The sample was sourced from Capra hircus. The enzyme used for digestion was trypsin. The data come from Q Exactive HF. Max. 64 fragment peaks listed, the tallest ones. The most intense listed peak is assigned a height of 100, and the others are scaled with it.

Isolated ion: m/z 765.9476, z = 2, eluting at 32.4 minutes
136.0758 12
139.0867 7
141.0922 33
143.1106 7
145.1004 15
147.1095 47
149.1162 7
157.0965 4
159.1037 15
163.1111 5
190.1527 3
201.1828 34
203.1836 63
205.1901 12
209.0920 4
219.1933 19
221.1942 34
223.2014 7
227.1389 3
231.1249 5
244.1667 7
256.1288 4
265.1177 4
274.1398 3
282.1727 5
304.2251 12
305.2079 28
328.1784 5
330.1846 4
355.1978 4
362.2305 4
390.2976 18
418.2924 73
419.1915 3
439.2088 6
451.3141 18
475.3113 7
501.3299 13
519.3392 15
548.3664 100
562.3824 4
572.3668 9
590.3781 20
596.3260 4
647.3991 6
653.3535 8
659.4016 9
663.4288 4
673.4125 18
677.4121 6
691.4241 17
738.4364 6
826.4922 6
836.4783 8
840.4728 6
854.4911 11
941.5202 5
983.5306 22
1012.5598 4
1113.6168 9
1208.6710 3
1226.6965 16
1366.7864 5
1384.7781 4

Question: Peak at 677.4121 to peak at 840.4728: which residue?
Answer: The gap amounts to 163.0607; the matching residue is tyrosine (Y) at residue mass 163.0633.

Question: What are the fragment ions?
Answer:
136.0758,imm(Y)
256.1288,internal TAT-18
265.1177,internal TY
274.1398,internal TAT
390.2976,a1
418.2924,b1
451.3141,y1
501.3299,b2-18
519.3392,b2
548.3664,y2
562.3824,a3
572.3668,b3-18
590.3781,b3
659.4016,y3-18
663.4288,a4
673.4125,b4-18
677.4121,y3
691.4241,b4
826.4922,a5
836.4783,b5-18
840.4728,y4
854.4911,b5
941.5202,y5
983.5306,b6
1012.5598,y6
1113.6168,y7

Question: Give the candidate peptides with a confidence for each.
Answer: [iTRAQ8plex]-ITATYEPK[iTRAQ8plex], near certain, 99%

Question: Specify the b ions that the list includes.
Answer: b1, b2, b3, b4, b5 and b6.

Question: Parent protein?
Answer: Laminin G domain-containing protein (A0A452DRB5), residues 415 to 422; it is shared, with other genes numbering 1.

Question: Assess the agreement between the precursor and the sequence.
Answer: That is an error of -7.1 ppm, since the calculated m/z is 765.9530.